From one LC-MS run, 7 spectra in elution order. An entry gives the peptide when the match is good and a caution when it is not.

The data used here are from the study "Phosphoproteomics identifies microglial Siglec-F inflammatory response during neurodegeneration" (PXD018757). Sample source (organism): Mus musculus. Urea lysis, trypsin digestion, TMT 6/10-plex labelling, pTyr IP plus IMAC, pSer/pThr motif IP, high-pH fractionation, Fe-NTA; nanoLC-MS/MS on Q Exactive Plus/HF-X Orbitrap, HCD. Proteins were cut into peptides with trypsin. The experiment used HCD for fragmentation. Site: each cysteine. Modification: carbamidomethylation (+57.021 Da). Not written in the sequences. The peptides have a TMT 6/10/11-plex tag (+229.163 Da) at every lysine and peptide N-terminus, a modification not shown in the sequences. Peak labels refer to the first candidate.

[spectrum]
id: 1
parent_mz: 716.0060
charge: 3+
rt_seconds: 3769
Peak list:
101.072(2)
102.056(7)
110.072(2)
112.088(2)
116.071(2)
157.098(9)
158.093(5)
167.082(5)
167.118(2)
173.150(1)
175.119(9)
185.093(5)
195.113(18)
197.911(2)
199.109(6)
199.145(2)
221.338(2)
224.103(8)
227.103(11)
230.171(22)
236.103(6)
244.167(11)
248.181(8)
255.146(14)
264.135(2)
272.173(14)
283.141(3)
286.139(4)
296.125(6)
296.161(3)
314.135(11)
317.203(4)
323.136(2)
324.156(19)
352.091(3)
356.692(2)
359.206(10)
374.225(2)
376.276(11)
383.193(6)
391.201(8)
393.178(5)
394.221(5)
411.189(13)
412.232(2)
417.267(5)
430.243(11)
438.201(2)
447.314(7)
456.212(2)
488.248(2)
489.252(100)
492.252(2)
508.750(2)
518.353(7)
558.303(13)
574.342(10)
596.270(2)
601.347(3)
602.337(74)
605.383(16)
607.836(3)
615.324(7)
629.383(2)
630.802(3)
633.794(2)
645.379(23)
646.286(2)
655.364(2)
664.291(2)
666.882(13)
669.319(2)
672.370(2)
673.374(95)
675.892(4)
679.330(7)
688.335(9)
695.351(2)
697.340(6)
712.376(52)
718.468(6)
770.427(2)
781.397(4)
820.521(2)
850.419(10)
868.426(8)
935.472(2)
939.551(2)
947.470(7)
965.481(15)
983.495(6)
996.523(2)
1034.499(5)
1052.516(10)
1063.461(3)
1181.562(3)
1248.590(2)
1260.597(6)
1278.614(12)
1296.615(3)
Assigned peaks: 175.119 y1; 272.173 y2; 359.206 y3; 430.243 y4; 558.303 y5; 615.324 y6; 712.376 y7; 356.692 y7++; 1063.461 y10; 317.203 b1; 374.225 b2; 489.252 b3; 602.337 b4; 673.374 b5; 770.427 b6; 996.523 b8; 158.093 y1-NH3; 255.146 y2-NH3; 412.232 y4-H2O; 695.351 y7-NH3; 781.397 y8-H3PO4; 391.201 y8-H3PO4++; 868.426 y9-H3PO4; 965.481 y10-H3PO4; 1052.516 y11-H3PO4; 1181.562 y12-H3PO4; 1278.614 y13-H3PO4; 688.335 y14-H3PO4++; 655.364 b5-H2O; 574.342 a4; 645.379 a5; 157.098 internal SP-CO; 167.082 internal SP-H2O; 167.118 internal PP-CO; 185.093 internal SP; 195.113 internal PP; 199.109 internal PE-CO; 227.103 internal PE; 283.141 internal PGQ; 286.139 internal GDL; 296.125 internal PES-H2O; 314.135 internal PES; 324.156 internal PPE; 352.091 internal PSS(+79.97); 411.189 internal PPES; 101.072 imm. Q; 102.056 imm. E; 112.088 imm. R-NH3; 230.171 whole tag
Best hit: SGDLAPPESPSS(+79.97)PGQASPR
ID confidence: 0.90
Not ruled out: SGDLAPPES(+79.97)PSSPGQASPR (0.05)
The fragments leave the site open.
Monoisotopic mass: 2144.9942 Da

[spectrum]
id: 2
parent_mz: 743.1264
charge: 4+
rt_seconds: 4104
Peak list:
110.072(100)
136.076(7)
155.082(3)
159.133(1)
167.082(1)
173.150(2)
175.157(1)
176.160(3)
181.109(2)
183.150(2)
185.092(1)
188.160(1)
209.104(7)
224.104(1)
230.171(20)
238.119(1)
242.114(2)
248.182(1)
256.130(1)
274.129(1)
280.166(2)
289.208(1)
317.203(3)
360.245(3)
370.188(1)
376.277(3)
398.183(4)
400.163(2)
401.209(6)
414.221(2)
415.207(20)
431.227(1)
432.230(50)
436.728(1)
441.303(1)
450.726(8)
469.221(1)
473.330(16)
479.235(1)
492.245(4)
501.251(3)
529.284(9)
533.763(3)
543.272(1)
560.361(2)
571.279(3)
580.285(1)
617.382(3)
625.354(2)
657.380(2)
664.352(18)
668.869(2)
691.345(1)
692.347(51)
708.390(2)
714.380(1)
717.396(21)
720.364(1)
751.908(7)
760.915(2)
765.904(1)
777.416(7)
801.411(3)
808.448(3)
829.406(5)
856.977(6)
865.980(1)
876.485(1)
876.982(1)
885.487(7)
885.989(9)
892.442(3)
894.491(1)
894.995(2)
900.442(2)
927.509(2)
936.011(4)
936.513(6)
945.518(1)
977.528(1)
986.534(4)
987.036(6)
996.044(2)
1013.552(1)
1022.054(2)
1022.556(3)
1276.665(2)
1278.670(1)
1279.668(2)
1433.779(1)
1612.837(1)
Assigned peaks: 376.277 y1; 473.330 y2; 560.361 y3; 617.382 y4; 777.416 y5; 892.442 y6; 625.354 y7++; 668.869 y8++; 1433.779 y9; 717.396 y9++; 317.203 b1; 432.230 b2; 529.284 b3; 692.347 b4; 829.406 b5; 415.207 b5++; 900.442 b6; 450.726 b6++; 501.251 b7++; 580.285 b9++; 708.390 y9-H2O++; 751.908 y10-H3PO4++; 808.448 y11-H3PO4++; 856.977 y12-H3PO4++; 885.487 y13-H3PO4++; 936.011 y14-H3PO4++; 986.534 y15-H3PO4++; 1022.054 y16-H3PO4++; 414.221 b2-H2O; 492.245 b7-H2O++; 571.279 b9-H2O++; 289.208 a1; 664.352 a4; 801.411 a5; 155.082 internal GP; 167.082 internal PS-H2O; 181.109 internal HA-CO; 185.092 internal PS; 209.104 internal HA; 224.104 internal GSP-H2O; 238.119 internal TGP-H2O; 242.114 internal GSP; 256.130 internal TGP; 398.183 internal PYH; 469.221 internal PYHA; 657.380 internal PSKD; 110.072 imm. H; 136.076 imm. Y; 230.171 whole tag; 885.989 y13-H3PO4++ isotope; 936.513 y14-H3PO4++ isotope; 987.036 y15-H3PO4++ isotope; 1022.556 y16-H3PO4++ isotope
Best hit: SDPYHATTGPLS(+79.97)PSKDCGSPK
ID confidence: 0.98
Monoisotopic mass: 2968.4610 Da

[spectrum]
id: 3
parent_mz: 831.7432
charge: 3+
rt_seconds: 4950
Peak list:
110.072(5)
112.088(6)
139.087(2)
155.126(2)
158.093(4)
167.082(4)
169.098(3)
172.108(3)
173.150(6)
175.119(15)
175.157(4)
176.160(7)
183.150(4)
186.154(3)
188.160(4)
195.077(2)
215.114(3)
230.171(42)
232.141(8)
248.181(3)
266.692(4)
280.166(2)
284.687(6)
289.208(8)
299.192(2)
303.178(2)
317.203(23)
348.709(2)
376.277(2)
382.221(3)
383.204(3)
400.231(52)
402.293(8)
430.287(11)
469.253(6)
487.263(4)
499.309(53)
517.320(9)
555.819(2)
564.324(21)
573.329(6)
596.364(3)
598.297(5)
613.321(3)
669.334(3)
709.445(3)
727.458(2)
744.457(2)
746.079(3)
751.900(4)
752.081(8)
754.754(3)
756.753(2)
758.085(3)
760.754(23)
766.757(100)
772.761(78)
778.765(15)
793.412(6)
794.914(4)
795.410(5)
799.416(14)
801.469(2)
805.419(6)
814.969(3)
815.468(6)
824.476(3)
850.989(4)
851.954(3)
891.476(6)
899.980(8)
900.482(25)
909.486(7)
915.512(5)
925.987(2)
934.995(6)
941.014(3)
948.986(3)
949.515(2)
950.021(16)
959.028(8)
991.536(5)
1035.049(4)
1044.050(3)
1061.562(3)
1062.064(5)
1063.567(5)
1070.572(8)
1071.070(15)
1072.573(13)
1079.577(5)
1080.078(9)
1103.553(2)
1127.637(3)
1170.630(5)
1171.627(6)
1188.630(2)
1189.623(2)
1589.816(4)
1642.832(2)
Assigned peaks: 175.119 y1; 232.141 y2; 303.178 y3; 400.231 y4; 317.203 b1; 430.287 b2; 158.093 y1-NH3; 215.114 y2-NH3; 382.221 y4-H2O; 383.204 y4-NH3; 469.253 y5-H3PO4; 598.297 y6-H3PO4; 669.334 y7-H3PO4; 1127.637 y9-H3PO4; 564.324 y9-H3PO4++; 794.914 y14-H3PO4++; 899.980 y16-H3PO4++; 499.309 b3-H3PO4; 596.364 b4-H3PO4; 709.445 b5-H3PO4; 1170.630 b10-H3PO4; 814.969 b12-H3PO4++; 289.208 a1; 402.293 a2; 112.088 imm. R-NH3; 230.171 whole tag; 795.410 y14-H3PO4++ isotope; 1171.627 b10-H3PO4 isotope
Best hit: SLS(+79.97)PLSGTTDTKAES(+79.97)PAGR
ID confidence: 0.85
Not ruled out: SLSPLS(+79.97)GTTDTKAES(+79.97)PAGR (0.10)
The fragments leave the site open.
Monoisotopic mass: 2492.1967 Da

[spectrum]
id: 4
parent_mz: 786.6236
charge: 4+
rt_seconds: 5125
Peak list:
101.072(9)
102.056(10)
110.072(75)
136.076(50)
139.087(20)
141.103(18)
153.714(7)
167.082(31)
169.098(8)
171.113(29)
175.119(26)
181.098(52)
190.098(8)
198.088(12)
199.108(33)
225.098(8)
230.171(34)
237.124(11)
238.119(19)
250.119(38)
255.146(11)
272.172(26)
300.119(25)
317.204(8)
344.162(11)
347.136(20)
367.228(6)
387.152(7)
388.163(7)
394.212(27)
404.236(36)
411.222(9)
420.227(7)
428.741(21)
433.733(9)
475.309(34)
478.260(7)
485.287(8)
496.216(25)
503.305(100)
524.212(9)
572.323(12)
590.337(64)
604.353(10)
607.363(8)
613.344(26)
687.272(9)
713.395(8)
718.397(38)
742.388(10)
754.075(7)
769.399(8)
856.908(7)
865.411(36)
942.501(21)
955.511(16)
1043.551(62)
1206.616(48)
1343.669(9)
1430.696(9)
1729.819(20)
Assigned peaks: 175.119 y1; 272.172 y2; 485.287 y4; 613.344 y5; 742.388 y6; 942.501 y8; 1043.551 y9; 1206.616 y10; 1343.669 y11; 1430.696 y12; 1729.819 y15; 865.411 y15++; 317.204 b1; 404.236 b2; 503.305 b3; 590.337 b4; 718.397 b5; 255.146 y2-NH3; 856.908 y15-NH3++; 572.323 b4-H2O; 955.511 b8-H3PO4; 475.309 a3; 141.103 internal PA-CO; 169.098 internal PA; 171.113 internal PT-CO; 181.098 internal PT-H2O; 199.108 internal PT; 225.098 internal SH; 300.119 internal PSD; 387.152 internal PSDS; 388.163 internal SHY; 524.212 internal PSDSH; 687.272 internal PSDSHY; 101.072 imm. Q; 102.056 imm. E; 110.072 imm. H; 136.076 imm. Y; 230.171 whole tag
Best hit: SSVSQS(+79.97)PAPTYPSDSHYTSLEQNVPR
ID confidence: 0.99
Monoisotopic mass: 3142.4447 Da

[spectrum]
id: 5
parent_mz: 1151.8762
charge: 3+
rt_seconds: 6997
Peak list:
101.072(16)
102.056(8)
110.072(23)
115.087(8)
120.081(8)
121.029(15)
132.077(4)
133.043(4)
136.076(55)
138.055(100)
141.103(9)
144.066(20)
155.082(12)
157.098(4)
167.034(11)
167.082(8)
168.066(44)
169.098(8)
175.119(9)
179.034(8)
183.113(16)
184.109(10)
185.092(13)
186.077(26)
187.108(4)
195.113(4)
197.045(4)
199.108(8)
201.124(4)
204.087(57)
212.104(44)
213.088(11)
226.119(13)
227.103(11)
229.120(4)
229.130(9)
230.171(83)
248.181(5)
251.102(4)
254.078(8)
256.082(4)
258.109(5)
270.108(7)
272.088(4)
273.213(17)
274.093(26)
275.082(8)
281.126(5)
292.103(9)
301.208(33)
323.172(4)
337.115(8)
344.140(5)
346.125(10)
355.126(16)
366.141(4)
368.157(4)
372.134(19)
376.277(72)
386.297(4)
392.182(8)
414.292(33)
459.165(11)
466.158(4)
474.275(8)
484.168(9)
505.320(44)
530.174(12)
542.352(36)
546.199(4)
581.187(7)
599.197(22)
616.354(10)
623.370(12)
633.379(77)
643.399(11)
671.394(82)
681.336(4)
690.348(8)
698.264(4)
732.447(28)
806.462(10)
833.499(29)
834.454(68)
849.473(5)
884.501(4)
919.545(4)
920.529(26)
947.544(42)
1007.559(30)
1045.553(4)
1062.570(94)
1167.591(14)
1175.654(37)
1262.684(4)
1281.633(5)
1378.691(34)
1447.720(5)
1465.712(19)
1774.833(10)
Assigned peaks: 376.277 y1; 505.320 y2; 633.379 y3; 732.447 y4; 833.499 y5; 920.529 y6; 1007.559 y7; 1167.591 y8; 1281.633 y9; 1378.691 y10; 1465.712 y11; 301.208 b1; 414.292 b2; 542.352 b3; 671.394 b4; 834.454 b5; 947.544 b6; 1062.570 b7; 1175.654 b8; 1262.684 b9; 616.354 y3-NH3; 681.336 y10-NH3++; 1447.720 y11-H2O; 273.213 a1; 386.297 a2; 643.399 a4; 806.462 a5; 919.545 a6; 157.098 internal SP-CO; 167.082 internal SP-H2O; 169.098 internal VS-H2O; 183.113 internal LS-H2O; 184.109 internal PN-CO; 185.092 internal SP; 187.108 internal VS; 201.124 internal LS; 212.104 internal PN; 229.120 internal ID; 258.109 internal QE; 275.082 internal NC; 346.125 internal DTE; 372.134 internal PNC; 392.182 internal YID; 459.165 internal SPNC; 546.199 internal PNCSS; 101.072 imm. Q; 102.056 imm. E; 133.043 imm. C(cam); 136.076 imm. Y; 230.171 whole tag
Best hit: AIQEYIDLSS(+79.97)DTEDVSPNCSSTVQEK
ID confidence: 0.55
Not ruled out: AIQEYIDLSSDT(+79.97)EDVSPNCSSTVQEK (0.25); AIQEYIDLSSDTEDVS(+79.97)PNCSSTVQEK (0.15)
The fragments leave the site open.

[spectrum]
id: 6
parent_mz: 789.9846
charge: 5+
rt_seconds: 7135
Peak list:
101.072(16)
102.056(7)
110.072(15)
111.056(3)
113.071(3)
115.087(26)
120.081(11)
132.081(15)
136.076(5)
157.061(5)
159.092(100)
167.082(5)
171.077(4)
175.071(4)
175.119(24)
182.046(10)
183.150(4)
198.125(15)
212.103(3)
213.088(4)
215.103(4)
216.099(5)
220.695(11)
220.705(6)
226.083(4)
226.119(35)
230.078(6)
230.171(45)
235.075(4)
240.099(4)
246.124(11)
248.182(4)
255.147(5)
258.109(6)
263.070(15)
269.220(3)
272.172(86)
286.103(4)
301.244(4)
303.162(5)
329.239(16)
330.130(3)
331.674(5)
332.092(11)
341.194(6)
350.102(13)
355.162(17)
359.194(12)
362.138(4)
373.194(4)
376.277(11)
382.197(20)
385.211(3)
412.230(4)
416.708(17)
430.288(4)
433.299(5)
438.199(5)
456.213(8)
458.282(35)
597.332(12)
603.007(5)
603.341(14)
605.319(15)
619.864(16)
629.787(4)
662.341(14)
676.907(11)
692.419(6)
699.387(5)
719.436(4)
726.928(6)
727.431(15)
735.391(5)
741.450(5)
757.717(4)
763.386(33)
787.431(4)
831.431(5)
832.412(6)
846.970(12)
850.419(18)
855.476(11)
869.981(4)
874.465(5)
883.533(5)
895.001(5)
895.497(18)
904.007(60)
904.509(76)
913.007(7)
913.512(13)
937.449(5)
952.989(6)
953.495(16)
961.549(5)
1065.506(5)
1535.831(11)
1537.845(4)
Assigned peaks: 175.119 y1; 272.172 y2; 952.989 y14++; 735.391 y16+++; 329.239 b1; 458.282 b2; 605.319 b3; 662.341 b4; 763.386 b5; 850.419 b6; 937.449 b7; 1065.506 b8; 255.147 y2-NH3; 341.194 y3-H3PO4; 412.230 y4-H3PO4; 883.533 y6-H3PO4; 619.864 y9-H3PO4++; 726.928 y11-H3PO4++; 831.431 y12-H2O++; 855.476 y13-H3PO4++; 904.007 y14-H3PO4++; 699.387 b5-CH4SO; 832.412 b6-H2O; 301.244 a1; 430.288 a2; 157.061 internal SS-H2O; 175.071 internal SS; 198.125 internal PQ-CO; 215.103 internal DV; 216.099 internal SQ; 226.119 internal PQ; 230.078 internal ND; 235.075 internal M(+15.99)S; 240.099 internal QE-H2O; 258.109 internal QE; 263.070 internal DM(+15.99); 330.130 internal DVD; 332.092 internal DM(+15.99)S-H2O; 350.102 internal DM(+15.99)S; 355.162 internal PQE; 362.138 internal VDM(+15.99); 456.213 internal PQET; 101.072 imm. Q; 102.056 imm. E; 159.092 imm. W; 230.171 whole tag; 904.509 y14-H3PO4++ isotope
Best hit: VEM(+15.99)GTSSQNDVDM(+15.99)SWIPQETLNQINKAS(+79.97)PR
ID confidence: 0.99
Monoisotopic mass: 3944.8691 Da

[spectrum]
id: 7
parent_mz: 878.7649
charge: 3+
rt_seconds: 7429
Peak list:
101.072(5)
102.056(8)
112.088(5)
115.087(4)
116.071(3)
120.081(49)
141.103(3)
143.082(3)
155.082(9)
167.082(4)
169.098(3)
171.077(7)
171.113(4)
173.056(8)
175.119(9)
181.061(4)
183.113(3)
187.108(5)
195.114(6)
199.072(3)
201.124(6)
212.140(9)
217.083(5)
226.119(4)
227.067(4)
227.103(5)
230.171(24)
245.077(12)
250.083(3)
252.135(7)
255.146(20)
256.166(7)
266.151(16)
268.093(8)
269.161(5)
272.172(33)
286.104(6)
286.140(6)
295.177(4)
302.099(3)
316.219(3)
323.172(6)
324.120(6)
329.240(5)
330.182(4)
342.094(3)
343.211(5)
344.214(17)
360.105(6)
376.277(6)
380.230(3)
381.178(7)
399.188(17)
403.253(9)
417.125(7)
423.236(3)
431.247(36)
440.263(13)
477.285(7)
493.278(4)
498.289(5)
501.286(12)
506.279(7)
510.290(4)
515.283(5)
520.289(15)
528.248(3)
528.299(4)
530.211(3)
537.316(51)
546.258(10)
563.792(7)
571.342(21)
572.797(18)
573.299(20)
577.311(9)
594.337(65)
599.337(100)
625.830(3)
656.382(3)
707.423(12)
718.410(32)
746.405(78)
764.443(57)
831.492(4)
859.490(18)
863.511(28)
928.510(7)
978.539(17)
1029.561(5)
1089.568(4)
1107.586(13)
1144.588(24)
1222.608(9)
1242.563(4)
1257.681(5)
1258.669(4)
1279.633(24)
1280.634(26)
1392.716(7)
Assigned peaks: 175.119 y1; 272.172 y2; 343.211 y3; 440.263 y4; 537.316 y5; 269.161 y5++; 594.337 y6; 707.423 y7; 764.443 y8; 863.511 y9; 978.539 y10; 1107.586 y11; 1222.608 y12; 1279.633 y13; 1392.716 y14; 344.214 b1; 431.247 b2; 528.299 b3; 599.337 b4; 746.405 b5; 859.490 b6; 1242.563 b9; 255.146 y2-NH3; 423.236 y4-NH3; 520.289 y5-NH3; 577.311 y6-NH3; 1089.568 y11-H2O; 510.290 b3-H2O; 928.510 b7-H3PO4; 1029.561 b8-H3PO4; 1144.588 b9-H3PO4; 1257.681 b10-H3PO4; 316.219 a1; 403.253 a2; 571.342 a4; 718.410 a5; 831.492 a6; 141.103 internal PA-CO; 155.082 internal GP; 169.098 internal PA; 171.113 internal LG; 173.056 internal GD; 195.114 internal PP; 199.072 internal TD-H2O; 217.083 internal TD; 227.067 internal DE-H2O; 245.077 internal DE; 252.135 internal GPP; 266.151 internal PPA; 286.140 internal DLG; 302.099 internal GDE; 323.172 internal GPPA; 342.094 internal DED-H2O; 360.105 internal DED; 417.125 internal GDED; 102.056 imm. E; 112.088 imm. R-NH3; 120.081 imm. F; 230.171 whole tag; 1280.634 y13 isotope
Best hit: NSPAFLS(+79.97)TDLGDEDVGLGPPAPR
ID confidence: 0.80
Not ruled out: NSPAFLST(+79.97)DLGDEDVGLGPPAPR (0.15)
The fragments leave the site open.